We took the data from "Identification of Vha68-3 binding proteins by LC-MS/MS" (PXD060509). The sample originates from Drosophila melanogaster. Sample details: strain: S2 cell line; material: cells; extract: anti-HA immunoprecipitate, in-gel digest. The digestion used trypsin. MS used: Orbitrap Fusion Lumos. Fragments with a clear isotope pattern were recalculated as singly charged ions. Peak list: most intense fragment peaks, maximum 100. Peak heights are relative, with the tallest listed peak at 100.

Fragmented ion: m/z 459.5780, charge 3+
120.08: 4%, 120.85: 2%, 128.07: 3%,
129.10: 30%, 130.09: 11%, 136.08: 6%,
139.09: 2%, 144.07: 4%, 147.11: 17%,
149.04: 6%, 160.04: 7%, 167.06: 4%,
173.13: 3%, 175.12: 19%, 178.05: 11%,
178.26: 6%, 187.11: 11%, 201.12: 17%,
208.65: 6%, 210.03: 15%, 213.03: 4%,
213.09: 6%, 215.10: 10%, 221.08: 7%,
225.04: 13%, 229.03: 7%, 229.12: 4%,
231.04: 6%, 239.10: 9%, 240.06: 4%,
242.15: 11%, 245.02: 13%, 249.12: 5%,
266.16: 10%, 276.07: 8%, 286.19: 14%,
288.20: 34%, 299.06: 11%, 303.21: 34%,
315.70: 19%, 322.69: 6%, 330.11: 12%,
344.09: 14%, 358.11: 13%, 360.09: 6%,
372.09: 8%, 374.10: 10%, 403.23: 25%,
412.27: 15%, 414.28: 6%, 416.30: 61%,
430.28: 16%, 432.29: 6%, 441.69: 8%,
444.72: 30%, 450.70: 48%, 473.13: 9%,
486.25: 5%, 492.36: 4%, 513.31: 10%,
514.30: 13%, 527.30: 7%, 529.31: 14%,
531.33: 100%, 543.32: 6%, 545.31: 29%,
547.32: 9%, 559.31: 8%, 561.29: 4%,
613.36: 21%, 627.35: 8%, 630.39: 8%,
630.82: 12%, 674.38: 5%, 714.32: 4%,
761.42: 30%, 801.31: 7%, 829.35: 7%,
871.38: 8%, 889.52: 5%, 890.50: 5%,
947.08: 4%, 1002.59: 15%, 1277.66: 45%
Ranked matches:
1. VC[Carbamidomethyl]DLKSELEKR (prob. 98%)
Formula: C57H101N17O20S; Calculated mass: 1375.7129 Da; Mass error: -0.6 ppm; Cleavages seen: 8 of 10; Order taken from the database: E7-E9
Ions assigned: 175.12: y1, 286.19: y2-NH3, 303.21: y2, 559.31: y9 2+, 630.82: y10-NH3 2+, 674.38: y5, 761.42: y6, 889.52: y7, 1002.59: y8, 1277.66: y10